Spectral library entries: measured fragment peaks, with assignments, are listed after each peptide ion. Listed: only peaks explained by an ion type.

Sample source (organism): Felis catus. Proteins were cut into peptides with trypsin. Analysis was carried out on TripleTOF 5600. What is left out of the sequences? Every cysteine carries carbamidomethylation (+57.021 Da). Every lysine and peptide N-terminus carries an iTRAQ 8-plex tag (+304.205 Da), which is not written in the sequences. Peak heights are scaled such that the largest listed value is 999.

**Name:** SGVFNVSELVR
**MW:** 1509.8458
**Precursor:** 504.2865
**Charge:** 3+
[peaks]
1) 158.089,155 y1-NH3
2) 175.117,341 y1
3) 217.081,267 internal SE
4) 257.159,231 y2-NH3
5) 262.118,151 internal FN
6) 274.187,81 y2
7) 316.150,117 internal VSE
8) 387.268,314 y3
9) 392.240,200 b1
10) 421.265,81 a2
11) 431.258,193 b2-H2O
12) 449.261,999 b2
13) 516.315,103 y4
14) 520.335,342 a3
15) 548.333,628 b3
16) 603.349,631 y5
17) 695.394,147 b4
18) 702.416,111 y6
19) 799.421,136 y7-NH3
20) 809.446,265 b5
21) 816.467,134 y7
Reliability: secure, 99%

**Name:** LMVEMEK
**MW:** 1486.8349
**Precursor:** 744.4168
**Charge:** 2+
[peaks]
1) 418.290,999 b1
2) 451.323,369 y1
3) 549.341,353 b2
4) 562.351,87 y2-H2O
5) 580.360,131 y2
6) 648.399,304 b3
7) 711.406,97 y3
8) 777.448,255 b4
9) 822.431,71 y4-H2O
10) 840.459,130 y4
11) 908.484,162 b5
12) 939.513,117 y5
13) 1037.524,130 b6
14) 1070.541,141 y6
Reliability: secure, 99%

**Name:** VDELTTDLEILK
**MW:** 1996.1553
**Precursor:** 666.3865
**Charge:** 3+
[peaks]
1) 404.279,342 b1
2) 451.317,999 y1
3) 519.305,285 b2
4) 564.391,490 y2
5) 620.354,139 a3
6) 648.346,534 b3
7) 677.488,161 y3
8) 761.442,320 b4
9) 844.474,133 b5-H2O
10) 862.474,112 b5
11) 1078.561,519 b7
12) 1320.691,83 b9
Reliability: secure, 99%

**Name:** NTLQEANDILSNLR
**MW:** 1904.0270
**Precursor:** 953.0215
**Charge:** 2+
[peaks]
1) 419.248,934 b1
2) 489.278,336 y4
3) 520.309,392 b2
4) 602.361,230 y5
5) 633.393,381 b3
6) 715.438,999 y6
7) 761.448,418 b4
8) 944.019,720 precursor-H2O++
9) 1015.570,670 y9
10) 1144.596,495 y10
11) 1190.587,463 b8
12) 1272.642,637 y11
13) 1303.687,273 b9
14) 1416.769,202 b10
15) 1486.763,447 b11-NH3
16) 1486.791,305 y13
Reliability: secure, 99%